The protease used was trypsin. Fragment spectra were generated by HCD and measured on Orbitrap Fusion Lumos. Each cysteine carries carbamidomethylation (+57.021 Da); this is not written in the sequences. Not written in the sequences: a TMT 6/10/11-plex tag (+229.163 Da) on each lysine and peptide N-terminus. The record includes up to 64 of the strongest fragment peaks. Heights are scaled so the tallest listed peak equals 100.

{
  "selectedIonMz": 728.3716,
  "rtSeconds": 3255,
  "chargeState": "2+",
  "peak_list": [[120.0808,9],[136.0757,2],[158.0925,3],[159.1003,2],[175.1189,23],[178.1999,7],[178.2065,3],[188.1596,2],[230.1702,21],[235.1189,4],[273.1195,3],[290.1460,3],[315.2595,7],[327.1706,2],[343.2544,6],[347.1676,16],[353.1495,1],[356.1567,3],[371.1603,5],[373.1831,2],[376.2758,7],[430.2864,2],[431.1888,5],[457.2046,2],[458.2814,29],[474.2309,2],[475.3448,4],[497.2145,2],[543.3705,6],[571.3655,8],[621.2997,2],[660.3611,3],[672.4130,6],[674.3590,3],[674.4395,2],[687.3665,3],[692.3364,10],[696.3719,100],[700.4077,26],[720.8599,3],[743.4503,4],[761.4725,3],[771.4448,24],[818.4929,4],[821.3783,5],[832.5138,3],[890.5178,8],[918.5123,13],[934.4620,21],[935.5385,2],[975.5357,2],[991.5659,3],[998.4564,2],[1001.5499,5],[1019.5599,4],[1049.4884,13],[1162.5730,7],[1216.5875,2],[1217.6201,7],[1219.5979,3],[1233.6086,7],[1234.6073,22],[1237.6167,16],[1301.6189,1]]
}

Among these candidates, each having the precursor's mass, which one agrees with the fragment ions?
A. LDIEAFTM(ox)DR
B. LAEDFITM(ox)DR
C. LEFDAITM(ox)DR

Option: A; peptide: LDIEAFTM(ox)DR. Counting the matched b and y ions gives 10 for A, 6 for B and 5 for C.

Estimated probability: 99%
Fragment annotation: 175.1189 [y1] | 290.1460 [y2] | 998.4564 [y8] | 343.2544 [b1] | 458.2814 [b2] | 571.3655 [b3] | 700.4077 [b4] | 771.4448 [b5] | 918.5123 [b6] | 1019.5599 [b7] | 158.0925 [y1-NH3] | 273.1195 [y2-NH3] | 373.1831 [y3-CH4SO] | 474.2309 [y4-CH4SO] | 621.2997 [y5-CH4SO] | 692.3364 [y6-CH4SO] | 821.3783 [y7-CH4SO] | 934.4620 [y8-CH4SO] | 1049.4884 [y9-CH4SO] | 1001.5499 [b7-H2O] | 1217.6201 [b9-CH4SO] | 315.2595 [a1] | 430.2864 [a2] | 543.3705 [a3] | 672.4130 [a4] | 743.4503 [a5] | 890.5178 [a6] | 991.5659 [a7] | 696.3719 [parent-CH4SO 2+] | 120.0808 [immonium F] | 230.1702 [whole tag]